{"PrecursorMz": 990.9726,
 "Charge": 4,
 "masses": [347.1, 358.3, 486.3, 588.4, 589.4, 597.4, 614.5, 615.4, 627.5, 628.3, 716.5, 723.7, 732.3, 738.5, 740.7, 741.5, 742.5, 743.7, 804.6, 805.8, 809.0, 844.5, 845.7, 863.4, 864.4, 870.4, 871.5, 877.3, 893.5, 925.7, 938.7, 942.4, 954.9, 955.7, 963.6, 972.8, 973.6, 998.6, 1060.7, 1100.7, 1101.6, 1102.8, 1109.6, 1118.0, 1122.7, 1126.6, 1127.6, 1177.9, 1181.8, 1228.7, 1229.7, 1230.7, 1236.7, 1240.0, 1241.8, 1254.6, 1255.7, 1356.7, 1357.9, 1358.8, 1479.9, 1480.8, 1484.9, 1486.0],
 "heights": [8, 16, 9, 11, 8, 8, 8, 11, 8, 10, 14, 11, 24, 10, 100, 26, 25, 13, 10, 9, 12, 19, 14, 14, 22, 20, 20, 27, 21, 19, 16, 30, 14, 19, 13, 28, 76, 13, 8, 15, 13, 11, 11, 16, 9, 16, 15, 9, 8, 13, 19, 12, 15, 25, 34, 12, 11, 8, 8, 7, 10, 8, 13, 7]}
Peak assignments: 358.3 is y3 +NPK, 486.3 is y4 +Q, 614.5 is y5 +Q, 742.5 is y6 +Q, 870.4 is y7 +Q, 998.6 is y8 +Q, 1126.6 is y9 +Q, 1254.6 is y10 +Q, 1479.9 is y12 +PQ, 740.7 is y12^2+, 804.6 is y13^2+ +Q, 925.7 is y15^2+ +NQ, 1181.8 is y19^2+, 347.1 is b3 +FQA, 588.4 is b5 +LQ, 716.5 is b6 +Q, 844.5 is b7 +Q, 973.6 is b8 +Q[+0.9840], 1229.7 is b10 +QQ, 1177.9 is b19^2+, 1241.8 is b20^2+ +Q, 597.4 is y5-17, 1109.6 is y9-17, 1236.7 is y10-18, 743.7 is y6 13C, 1127.6 is y9 13C, 1230.7 is b10 13C, 1255.7 is y10 13C, 1480.8 is y12 13C
Putative peptide: FQALQQQQ[+0.9840]QQQQNQQQQNQQPQQQQQQQQNPK
ID confidence: very low, 20%
Other candidates: FQALQQQQQ[+0.9840]QQQNQQQQNQQPQQQQQQQQNPK [very low, 15%]; FQALQQQ[+0.9840]QQQQQNQQQQNQQPQQQQQQQQNPK [very low, 10%]; FQALQQQQQQ[+0.9840]QQNQQQQNQQPQQQQQQQQNPK [very low, 10%]
These differ only in where the modification sits.

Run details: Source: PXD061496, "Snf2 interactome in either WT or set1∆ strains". The material is from Saccharomyces cerevisiae. Proteolytic enzyme: trypsin. The experiment used Orbitrap Fusion as its mass spectrometer. Fragment m/z values are accurate only to about 0.5.